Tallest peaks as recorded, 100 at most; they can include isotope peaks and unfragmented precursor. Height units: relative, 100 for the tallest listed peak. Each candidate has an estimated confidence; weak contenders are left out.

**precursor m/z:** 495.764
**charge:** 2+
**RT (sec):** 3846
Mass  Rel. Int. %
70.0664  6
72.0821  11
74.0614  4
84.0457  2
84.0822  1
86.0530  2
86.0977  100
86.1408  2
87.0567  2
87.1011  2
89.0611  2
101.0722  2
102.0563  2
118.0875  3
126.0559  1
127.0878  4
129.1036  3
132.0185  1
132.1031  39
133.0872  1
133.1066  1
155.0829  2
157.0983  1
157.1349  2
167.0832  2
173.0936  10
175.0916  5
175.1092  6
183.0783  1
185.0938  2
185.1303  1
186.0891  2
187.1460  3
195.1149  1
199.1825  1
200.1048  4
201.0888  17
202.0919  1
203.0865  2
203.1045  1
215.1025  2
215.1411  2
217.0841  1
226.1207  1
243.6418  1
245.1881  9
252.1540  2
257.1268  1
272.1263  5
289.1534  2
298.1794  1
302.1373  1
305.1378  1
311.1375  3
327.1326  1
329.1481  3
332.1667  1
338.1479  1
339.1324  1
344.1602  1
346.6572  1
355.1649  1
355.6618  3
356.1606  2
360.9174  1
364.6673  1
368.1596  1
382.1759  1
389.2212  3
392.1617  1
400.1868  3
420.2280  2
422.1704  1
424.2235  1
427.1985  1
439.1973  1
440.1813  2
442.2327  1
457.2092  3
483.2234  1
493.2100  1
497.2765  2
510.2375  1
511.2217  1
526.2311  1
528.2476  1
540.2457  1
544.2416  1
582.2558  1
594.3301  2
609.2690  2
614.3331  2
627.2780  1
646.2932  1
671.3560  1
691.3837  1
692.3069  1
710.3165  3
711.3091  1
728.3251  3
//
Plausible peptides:
  AEAQGSTTLL - 99%
PTMs: none | Share of listed intensity explained: 68% | Backbone bonds with an ion: 7 of 9 | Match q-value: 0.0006 | Precursor neutral mass: 989.513 Da | Stretches of unproven order: A1-E2
Peak labels: 132.1031 [y1 +L], 245.1881 [y2 +L], 201.0888 [b2 +AE], 272.1263 [b3 +A], 400.1868 [b4 +Q], 457.2092 [b5 +G], 544.2416 [b6 +S], 183.0783 [b2-H2O], 382.1759 [b4-H2O], 439.1973 [b5-H2O], 440.1813 [b5-NH3], 526.2311 [b6-H2O], 627.2780 [b7-H2O], 728.3251 [b8-H2O], 173.0936 [a2], 175.1092 [int. TT-CO], 185.0938 [int. TT-H2O], 186.0891 [int. QG], 187.1460 [int. TL-CO], 200.1048 [int. AQ], 203.1045 [int. TT], 215.1411 [int. TL], 257.1268 [int. AQG], 311.1375 [int. EAQ-H2O], 329.1481 [int. EAQ], 344.1602 [int. AQGS], 74.0614 [T immonium], 84.0457 [E-H2O immonium], 86.0977 [L/I immonium], 101.0722 [Q immonium], 102.0563 [E immonium], 87.1011 [L/I immonium isotope], 133.1066 [y1 isotope], 202.0919 [b2 isotope]

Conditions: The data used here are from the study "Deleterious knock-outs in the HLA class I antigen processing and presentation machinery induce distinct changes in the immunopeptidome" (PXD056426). The sample was taken from Homo sapiens. Sample details: strain: HAP1; material: cultured cells; extract: HLA class I immunopeptides (W6/32 immunoprecipitation). Undigested sample; no protease applied. For these measurements the instrument was Q Exactive HF and fragmentation was done by HCD.